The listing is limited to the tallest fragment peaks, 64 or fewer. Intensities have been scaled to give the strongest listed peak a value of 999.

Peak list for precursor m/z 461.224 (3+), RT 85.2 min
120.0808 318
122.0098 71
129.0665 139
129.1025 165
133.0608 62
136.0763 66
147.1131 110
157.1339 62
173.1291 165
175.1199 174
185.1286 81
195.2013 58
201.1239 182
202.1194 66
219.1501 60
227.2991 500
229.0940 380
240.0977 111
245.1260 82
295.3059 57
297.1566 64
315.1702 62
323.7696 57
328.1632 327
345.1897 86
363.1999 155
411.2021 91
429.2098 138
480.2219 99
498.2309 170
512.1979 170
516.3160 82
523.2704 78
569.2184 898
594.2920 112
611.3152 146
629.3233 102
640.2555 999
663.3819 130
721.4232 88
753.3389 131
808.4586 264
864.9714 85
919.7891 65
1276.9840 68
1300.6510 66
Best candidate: NNVTSIIAGC(mmts)TSR [99%]
Formula: C54H96N18O20S2
Calculated mass: 1380.6490 Da
Backbone bonds with an ion: 9 of 12
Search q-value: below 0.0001
Neutral mass: 1380.650 Da
Stretches of unproven order: S5-I6, T11-S12
Peak identities: {"y1": 175.1199, "y3": 363.1999, "y4": 512.1979, "y5": 569.2184, "y6": 640.2555, "y7": 753.3389, "b2": 229.0940, "b3": 328.1632, "b4": 429.2098, "b6": 629.3233, "y2-NH3": 245.1260, "y3-H2O": 345.1897, "b4-H2O": 411.2021, "b5-H2O": 498.2309, "b6-H2O": 611.3152, "int AG": 129.0665, "int IA-CO": 157.1339, "int VT-CO": 173.1291, "int IA": 185.1286, "int VT": 201.1239}

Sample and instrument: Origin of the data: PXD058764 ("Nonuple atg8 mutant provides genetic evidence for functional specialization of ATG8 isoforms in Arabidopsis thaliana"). Organism of origin: Arabidopsis thaliana. Proteolysis: trypsin. Precursors were fragmented using HCD; instrument: Orbitrap Exploris 480.